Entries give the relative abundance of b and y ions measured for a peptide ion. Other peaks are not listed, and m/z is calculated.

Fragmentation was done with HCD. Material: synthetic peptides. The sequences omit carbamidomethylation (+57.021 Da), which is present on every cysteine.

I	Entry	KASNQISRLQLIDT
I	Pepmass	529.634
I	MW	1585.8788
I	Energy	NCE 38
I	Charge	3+
#m/z	INTENSITY	Annotation
120.066	69	y1
200.139	11	b2
235.092	48	y2
265.140	1	b5 2+
287.171	4	b3
348.177	1	y3
443.249	13	b8 2+
499.791	19	b9 2+
529.273	10	b5
563.820	100	b10 2+
620.362	31	b11 2+
642.357	3	b6
676.904	2	b12 2+
734.418	5	b13 2+
885.490	3	b8
945.536	2	y8
1126.633	8	b10
1239.717	3	b11

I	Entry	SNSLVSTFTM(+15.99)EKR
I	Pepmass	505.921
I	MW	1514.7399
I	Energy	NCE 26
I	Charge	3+
#m/z	INTENSITY	Annotation
175.119	3	y1
202.082	40	b2
289.114	11	b3
303.214	6	y2
402.198	3	b4
414.208	4	y6 2+
464.731	12	y7 2+
508.247	75	y8 2+
557.782	100	y9 2+
579.292	3	y4
614.324	30	y10 2+
657.840	93	y11 2+
680.340	9	y5
714.861	5	y12 2+
827.408	7	y6
928.456	5	y7
1015.488	10	y8
1114.556	2	y9

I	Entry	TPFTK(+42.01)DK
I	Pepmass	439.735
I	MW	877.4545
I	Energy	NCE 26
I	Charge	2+
#m/z	INTENSITY	Annotation
147.113	2	y1
199.108	10	b2
262.140	2	y2
340.684	6	y5 2+
346.176	3	b3
389.211	100	y6 2+
432.245	7	y3
533.293	24	y4
680.361	45	y5
732.356	1	b6
777.414	14	y6

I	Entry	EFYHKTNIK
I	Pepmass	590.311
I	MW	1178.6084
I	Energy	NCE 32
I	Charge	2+
#m/z	INTENSITY	Annotation
147.113	100	y1
260.197	32	y2
277.118	52	b2
370.724	47	y6 2+
374.240	12	y3
452.256	72	y7 2+
460.717	8	b7 2+
475.287	51	y4
525.790	24	y8 2+
577.241	22	b4
603.382	70	y5
705.336	12	b5
740.441	71	y6
806.383	9	b6
1033.510	26	b8

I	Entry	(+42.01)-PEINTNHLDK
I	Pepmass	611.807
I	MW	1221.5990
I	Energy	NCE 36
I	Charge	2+
#m/z	INTENSITY	Annotation
147.113	27	y1
262.140	15	y2
269.113	100	b2
364.190	2	y6 2+
375.224	11	y3
382.197	11	b3
421.212	5	y7 2+
477.754	3	y8 2+
512.283	29	y4
626.326	13	y5
727.373	19	y6
841.416	54	y7
954.500	22	y8
1083.543	12	y9

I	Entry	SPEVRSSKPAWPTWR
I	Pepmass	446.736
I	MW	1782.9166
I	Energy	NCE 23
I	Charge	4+
#m/z	INTENSITY	Annotation
185.092	7	b2
280.153	33	y4 2+
361.198	5	y2
409.216	29	b11 3+
441.567	7	b12 3+
457.238	5	y7 2+
462.246	14	y3
490.937	12	y12 3+
520.280	7	b10 2+
521.285	7	y8 2+
533.951	62	y13 3+
559.299	57	y4
566.302	100	y14 3+
613.320	12	b11 2+